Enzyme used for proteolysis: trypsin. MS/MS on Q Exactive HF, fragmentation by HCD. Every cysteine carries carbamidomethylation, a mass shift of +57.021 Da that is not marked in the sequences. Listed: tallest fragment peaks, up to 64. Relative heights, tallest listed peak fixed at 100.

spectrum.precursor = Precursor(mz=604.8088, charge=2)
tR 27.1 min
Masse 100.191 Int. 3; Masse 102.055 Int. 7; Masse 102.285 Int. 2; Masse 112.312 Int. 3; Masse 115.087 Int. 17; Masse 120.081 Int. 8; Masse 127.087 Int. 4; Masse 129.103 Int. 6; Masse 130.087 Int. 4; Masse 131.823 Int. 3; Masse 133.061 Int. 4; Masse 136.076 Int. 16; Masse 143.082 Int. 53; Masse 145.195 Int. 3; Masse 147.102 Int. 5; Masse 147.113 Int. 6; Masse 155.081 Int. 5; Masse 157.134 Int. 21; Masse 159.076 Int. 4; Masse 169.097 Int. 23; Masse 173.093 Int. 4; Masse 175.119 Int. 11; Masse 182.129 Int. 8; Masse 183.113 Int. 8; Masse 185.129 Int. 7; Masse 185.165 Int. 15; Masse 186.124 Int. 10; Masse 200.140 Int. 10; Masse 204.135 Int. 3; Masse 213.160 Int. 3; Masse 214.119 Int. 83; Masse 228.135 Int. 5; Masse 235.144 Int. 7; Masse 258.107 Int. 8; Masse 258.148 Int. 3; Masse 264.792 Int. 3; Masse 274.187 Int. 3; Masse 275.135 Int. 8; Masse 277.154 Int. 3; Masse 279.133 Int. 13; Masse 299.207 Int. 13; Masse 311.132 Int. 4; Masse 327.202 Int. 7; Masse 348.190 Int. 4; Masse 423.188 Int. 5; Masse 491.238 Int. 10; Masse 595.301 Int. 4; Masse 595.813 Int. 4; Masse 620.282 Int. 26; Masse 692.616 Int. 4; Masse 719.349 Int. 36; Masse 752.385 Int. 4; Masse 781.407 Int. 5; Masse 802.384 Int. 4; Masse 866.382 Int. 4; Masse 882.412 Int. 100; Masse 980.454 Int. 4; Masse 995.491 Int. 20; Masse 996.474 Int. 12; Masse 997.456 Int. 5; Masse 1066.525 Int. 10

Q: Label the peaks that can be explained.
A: 102.055 Imm-E; 115.087 a(2); 136.076 Imm-Y; 143.082 b(2); 157.134 int AI-CO; 175.119 y(1); 185.129 int AI; 186.124 a(3); 214.119 b(3); 274.187 y(2); 277.154 int IY; 299.207 a(4); 327.202 b(4); 348.190 int AIY; 491.238 y(4); 620.282 y(5); 719.349 y(6); 882.412 y(7); 995.491 y(8); 1066.525 y(9)

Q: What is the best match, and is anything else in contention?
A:
  AAAIYVECGVR [99%]